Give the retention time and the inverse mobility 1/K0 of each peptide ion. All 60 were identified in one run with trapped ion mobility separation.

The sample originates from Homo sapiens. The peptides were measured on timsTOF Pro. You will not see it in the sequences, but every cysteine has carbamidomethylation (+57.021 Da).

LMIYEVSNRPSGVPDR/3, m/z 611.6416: 49.4 min, 1/K0 0.857
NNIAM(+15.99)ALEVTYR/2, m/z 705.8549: 58.6 min, 1/K0 0.970
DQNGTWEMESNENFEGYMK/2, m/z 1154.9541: 68.8 min, 1/K0 1.229
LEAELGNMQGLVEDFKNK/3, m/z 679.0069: 73.7 min, 1/K0 0.952
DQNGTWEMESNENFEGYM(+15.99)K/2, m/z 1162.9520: 58.4 min, 1/K0 1.219
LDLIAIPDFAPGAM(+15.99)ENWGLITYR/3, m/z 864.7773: 64.4 min, 1/K0 1.050
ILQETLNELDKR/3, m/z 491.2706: 48.8 min, 1/K0 0.783
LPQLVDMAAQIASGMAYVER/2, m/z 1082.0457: 106.4 min, 1/K0 1.219
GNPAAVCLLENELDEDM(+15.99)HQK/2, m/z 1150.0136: 67.6 min, 1/K0 1.319
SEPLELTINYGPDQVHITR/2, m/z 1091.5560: 68.8 min, 1/K0 1.220
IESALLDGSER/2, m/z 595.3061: 41.3 min, 1/K0 0.893
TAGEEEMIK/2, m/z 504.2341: 25.6 min, 1/K0 0.827
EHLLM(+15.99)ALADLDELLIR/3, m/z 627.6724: 104.6 min, 1/K0 0.912
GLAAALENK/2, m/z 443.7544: 33.7 min, 1/K0 0.794
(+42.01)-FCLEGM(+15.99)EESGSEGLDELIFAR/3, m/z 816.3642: 78.2 min, 1/K0 0.927
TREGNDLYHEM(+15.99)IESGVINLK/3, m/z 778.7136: 52.9 min, 1/K0 0.948
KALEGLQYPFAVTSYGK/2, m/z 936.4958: 65.3 min, 1/K0 1.149
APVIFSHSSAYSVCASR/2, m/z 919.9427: 45.6 min, 1/K0 1.122
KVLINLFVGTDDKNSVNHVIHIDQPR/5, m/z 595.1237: 64.5 min, 1/K0 0.911
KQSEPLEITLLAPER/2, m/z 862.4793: 63.6 min, 1/K0 1.103
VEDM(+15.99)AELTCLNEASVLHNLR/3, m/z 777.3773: 68.6 min, 1/K0 1.017
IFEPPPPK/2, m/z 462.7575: 34.3 min, 1/K0 0.810
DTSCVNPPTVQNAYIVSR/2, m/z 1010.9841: 56.4 min, 1/K0 1.164
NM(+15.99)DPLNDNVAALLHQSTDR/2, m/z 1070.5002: 66.7 min, 1/K0 1.203
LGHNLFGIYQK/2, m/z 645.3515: 48.4 min, 1/K0 0.962
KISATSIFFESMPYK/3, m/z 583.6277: 71.4 min, 1/K0 0.820
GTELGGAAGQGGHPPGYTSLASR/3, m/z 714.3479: 40.6 min, 1/K0 0.901
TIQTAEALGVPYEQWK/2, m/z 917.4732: 68.2 min, 1/K0 1.143
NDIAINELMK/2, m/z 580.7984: 57.8 min, 1/K0 0.895
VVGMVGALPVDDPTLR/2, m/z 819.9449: 72.9 min, 1/K0 1.076
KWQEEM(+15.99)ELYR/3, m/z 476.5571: 33.9 min, 1/K0 0.773
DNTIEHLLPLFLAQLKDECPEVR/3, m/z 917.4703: 103.1 min, 1/K0 1.117
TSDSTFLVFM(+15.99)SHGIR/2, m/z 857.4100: 59.6 min, 1/K0 1.137
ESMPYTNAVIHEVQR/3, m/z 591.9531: 51.6 min, 1/K0 0.868
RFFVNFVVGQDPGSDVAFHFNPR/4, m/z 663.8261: 81.0 min, 1/K0 0.890
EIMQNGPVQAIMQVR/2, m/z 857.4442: 75.7 min, 1/K0 1.079
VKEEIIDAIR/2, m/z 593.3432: 42.5 min, 1/K0 0.927
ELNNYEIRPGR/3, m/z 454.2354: 32.3 min, 1/K0 0.807
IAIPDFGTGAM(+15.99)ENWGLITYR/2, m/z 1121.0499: 93.4 min, 1/K0 1.217
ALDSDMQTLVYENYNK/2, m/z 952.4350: 64.6 min, 1/K0 1.136
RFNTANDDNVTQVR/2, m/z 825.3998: 28.1 min, 1/K0 1.022
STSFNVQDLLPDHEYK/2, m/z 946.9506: 68.8 min, 1/K0 1.127
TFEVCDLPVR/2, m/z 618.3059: 59.4 min, 1/K0 0.912
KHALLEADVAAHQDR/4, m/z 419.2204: 23.8 min, 1/K0 0.775
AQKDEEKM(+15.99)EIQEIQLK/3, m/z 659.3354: 35.9 min, 1/K0 0.872
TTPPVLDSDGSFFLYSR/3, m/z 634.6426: 81.2 min, 1/K0 0.919
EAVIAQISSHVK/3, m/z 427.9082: 43.2 min, 1/K0 0.792
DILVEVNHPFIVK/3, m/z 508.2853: 68.6 min, 1/K0 0.846
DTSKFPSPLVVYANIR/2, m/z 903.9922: 75.5 min, 1/K0 1.157
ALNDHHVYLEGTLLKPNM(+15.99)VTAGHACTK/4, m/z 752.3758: 45.4 min, 1/K0 0.999
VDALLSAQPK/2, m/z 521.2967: 38.7 min, 1/K0 0.875
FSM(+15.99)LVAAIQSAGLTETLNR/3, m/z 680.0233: 82.9 min, 1/K0 0.947
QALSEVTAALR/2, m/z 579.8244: 52.9 min, 1/K0 0.886
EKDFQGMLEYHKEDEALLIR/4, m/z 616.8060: 60.1 min, 1/K0 0.897
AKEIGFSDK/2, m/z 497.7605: 19.1 min, 1/K0 0.838
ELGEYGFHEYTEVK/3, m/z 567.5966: 49.6 min, 1/K0 0.889
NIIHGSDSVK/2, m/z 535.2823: 18.4 min, 1/K0 0.906
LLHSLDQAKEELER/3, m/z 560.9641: 44.5 min, 1/K0 0.879
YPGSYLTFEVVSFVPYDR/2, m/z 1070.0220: 99.3 min, 1/K0 1.222
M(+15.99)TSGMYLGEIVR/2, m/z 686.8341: 58.5 min, 1/K0 0.970